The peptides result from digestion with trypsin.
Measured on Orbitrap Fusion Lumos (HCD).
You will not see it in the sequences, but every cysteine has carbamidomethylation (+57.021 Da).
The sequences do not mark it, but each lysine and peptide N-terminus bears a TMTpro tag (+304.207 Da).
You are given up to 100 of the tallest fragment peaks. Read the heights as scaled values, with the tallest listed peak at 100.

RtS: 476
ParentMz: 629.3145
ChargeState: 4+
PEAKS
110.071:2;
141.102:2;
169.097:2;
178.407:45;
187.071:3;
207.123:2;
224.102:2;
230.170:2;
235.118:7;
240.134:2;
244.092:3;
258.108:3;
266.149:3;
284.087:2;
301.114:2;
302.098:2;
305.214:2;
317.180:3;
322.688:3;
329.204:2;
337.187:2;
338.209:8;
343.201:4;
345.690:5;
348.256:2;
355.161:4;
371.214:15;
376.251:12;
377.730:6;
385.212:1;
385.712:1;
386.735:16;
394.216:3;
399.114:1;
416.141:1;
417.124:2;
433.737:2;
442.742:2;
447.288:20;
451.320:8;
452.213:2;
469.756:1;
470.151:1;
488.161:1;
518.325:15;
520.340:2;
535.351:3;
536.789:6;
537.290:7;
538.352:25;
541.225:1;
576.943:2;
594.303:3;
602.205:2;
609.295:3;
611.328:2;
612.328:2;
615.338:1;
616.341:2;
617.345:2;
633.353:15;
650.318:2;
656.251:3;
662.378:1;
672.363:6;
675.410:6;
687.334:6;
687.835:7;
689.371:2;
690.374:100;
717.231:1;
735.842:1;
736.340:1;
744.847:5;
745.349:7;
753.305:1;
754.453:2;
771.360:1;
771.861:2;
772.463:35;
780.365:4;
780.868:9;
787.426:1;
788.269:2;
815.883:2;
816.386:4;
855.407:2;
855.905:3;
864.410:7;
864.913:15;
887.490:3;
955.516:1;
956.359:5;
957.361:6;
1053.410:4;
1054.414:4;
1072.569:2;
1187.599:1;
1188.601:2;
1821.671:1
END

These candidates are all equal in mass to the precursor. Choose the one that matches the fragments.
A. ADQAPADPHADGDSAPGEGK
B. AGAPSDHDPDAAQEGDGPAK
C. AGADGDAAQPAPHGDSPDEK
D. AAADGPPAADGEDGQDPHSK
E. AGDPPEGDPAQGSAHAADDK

The answer is D, AAADGPPAADGEDGQDPHSK. b and y ions matched in the spectrum: 5 for A, 2 for B, 3 for C, 23 for D and 2 for E.

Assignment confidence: confident
Ions assigned:
y1+: 451.320
y2+: 538.352
y3+: 675.410
y3++: 338.209
y4+: 772.463
y4++: 386.735
y5+: 887.490
y7+: 1072.569
y7++: 536.789
y8+: 1187.599
y8++: 594.303
y10++: 687.334
y11++: 744.847
y12++: 780.365
y13++: 815.883
y14++: 864.410
b1+: 376.251
b2+: 447.288
b3+: 518.325
b4+: 633.353
b5+: 690.374
b6+: 787.426
b8+: 955.516
y2-H2O+: 520.340
y3-H2O++: 329.204
y4-H2O+: 754.453
y4-H2O++: 377.730
y11-H2O++: 735.842
y11-NH3++: 736.340
y12-H2O++: 771.360
y14-H2O++: 855.407
y14-NH3++: 855.905
b4-H2O+: 615.338
b5-H2O+: 672.363
a1+: 348.256
a5+: 662.378
internal PA-CO: 141.102
internal PA: 169.097
internal AD: 187.071
internal PH-CO: 207.123
internal PH: 235.118
internal PAA: 240.134
internal QD: 244.092
internal AAD: 258.108
internal PPA: 266.149
internal DGE-H2O: 284.087
internal DGQ: 301.114
internal DGE: 302.098
internal PPAA: 337.187
internal PAAD: 355.161
internal DGQD: 416.141
internal DGED: 417.124
internal PPAAD: 452.213
internal PAADGE: 541.225
imm(H): 110.071
tag ion: 305.214
y7++ isotope: 537.290
y10++ isotope: 687.835
y11++ isotope: 745.349
y12-H2O++ isotope: 771.861
y13++ isotope: 816.386
y8+ isotope: 1188.601